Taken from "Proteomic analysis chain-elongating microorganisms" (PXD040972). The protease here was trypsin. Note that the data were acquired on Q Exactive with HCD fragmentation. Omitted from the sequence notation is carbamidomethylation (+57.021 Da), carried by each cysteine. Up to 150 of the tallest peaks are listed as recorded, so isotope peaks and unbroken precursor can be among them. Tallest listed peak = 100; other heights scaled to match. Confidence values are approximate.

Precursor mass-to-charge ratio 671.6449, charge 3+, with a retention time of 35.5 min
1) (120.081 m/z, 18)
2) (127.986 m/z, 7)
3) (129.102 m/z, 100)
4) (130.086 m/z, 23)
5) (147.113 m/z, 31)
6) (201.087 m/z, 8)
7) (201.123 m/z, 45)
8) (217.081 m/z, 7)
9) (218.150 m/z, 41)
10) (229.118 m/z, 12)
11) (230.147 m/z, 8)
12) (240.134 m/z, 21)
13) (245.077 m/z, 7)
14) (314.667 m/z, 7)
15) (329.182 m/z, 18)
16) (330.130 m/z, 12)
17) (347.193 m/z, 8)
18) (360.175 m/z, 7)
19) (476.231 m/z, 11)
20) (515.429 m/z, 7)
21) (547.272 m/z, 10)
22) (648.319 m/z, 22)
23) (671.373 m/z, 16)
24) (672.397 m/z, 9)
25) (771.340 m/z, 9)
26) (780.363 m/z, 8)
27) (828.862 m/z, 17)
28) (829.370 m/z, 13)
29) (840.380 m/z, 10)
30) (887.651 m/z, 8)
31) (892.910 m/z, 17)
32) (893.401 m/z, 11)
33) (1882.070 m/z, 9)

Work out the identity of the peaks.
| m/z | ion |
|---|---|
| 147.113 | y1+ |
| 218.150 | y2+ |
| 347.193 | y3+ |
| 476.231 | y4+ |
| 547.272 | y5+ |
| 648.319 | y6+ |
| 828.862 | y14++ |
| 892.910 | y15++ |
| 229.118 | b2+ |
| 129.102 | y1-H2O+ |
| 130.086 | y1-NH3+ |
| 329.182 | y3-H2O+ |
| 201.123 | a2+ |
| 201.087 | internal AE |
| 217.081 | internal DT |
| 330.130 | internal AEE |
| 120.081 | imm(F) |
| 829.370 | y14++ isotope |

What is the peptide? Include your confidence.
VEKDTERDNFMTAEEAK
Probability correct: 0.99
Other possibilities: none in contention

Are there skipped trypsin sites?
Missed sites: 2, after K3 and R7.

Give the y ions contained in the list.
y1, y2, y3, y4, y5, y6, y14 and y15.

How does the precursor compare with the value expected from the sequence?
Calc. m/z 671.6458, error -1.4 ppm.